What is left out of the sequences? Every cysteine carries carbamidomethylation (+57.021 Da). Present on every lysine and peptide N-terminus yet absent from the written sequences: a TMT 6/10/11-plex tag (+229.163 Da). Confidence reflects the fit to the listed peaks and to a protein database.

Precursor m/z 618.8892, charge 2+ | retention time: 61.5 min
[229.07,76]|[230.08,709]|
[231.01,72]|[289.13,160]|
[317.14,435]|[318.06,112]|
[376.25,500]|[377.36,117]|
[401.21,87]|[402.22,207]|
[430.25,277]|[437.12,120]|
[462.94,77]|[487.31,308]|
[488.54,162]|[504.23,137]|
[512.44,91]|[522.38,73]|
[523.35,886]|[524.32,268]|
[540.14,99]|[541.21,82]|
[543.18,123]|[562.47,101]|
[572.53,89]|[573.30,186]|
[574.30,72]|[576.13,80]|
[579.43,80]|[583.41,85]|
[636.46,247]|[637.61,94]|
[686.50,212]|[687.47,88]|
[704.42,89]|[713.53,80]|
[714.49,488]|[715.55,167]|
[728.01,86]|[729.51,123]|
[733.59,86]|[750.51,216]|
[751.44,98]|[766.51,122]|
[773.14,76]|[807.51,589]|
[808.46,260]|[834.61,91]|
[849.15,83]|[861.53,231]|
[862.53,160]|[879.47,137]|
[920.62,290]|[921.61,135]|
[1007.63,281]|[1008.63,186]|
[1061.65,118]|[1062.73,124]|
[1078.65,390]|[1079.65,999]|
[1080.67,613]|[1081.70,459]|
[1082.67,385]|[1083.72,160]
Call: SLGNIFK
Confidence: 99%
Modified residues: only the fixed ones | Molecular formula: C52[13C]8H99N11[15N]2O14 | Calculated monoisotopic mass: 1235.7644 Da | Precursor mass error: -0.4 ppm | Backbone bonds with an ion: 6 of 6 | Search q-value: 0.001 | Source protein: Uncharacterized protein (PECAL_3P24740, A0A8J2WZL2) | Organism: Pelagomonas calceolata | Observed mass: 1235.764 Da | Residues the ladder does not order: none
Interpreted peaks:
y2: 523.35
y5: 807.51
y1: 376.25
b5: 714.49
b1: 317.14
b3: 487.31
y6: 920.62
b2: 430.25
y2 13C: 524.32
y5 13C: 808.46
y3: 636.46
b6: 861.53
y4: 750.51
a5: 686.50
a2: 402.22
b5 13C: 715.55
b6 13C: 862.53
a1: 289.13
y6 13C: 921.61
y1 13C: 377.36
y4 13C: 751.44
y3 13C: 637.61
b4-H2O: 583.41

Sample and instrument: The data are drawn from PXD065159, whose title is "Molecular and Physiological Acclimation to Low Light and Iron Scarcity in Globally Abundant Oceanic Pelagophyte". Origin (species): Pelagomonas calceolata. Proteins were proteolysed with trypsin. Recorded with CID fragmentation (instrument: LTQ Orbitrap Velos). Fragments were measured at unit resolution, so match them within 0.5 m/z.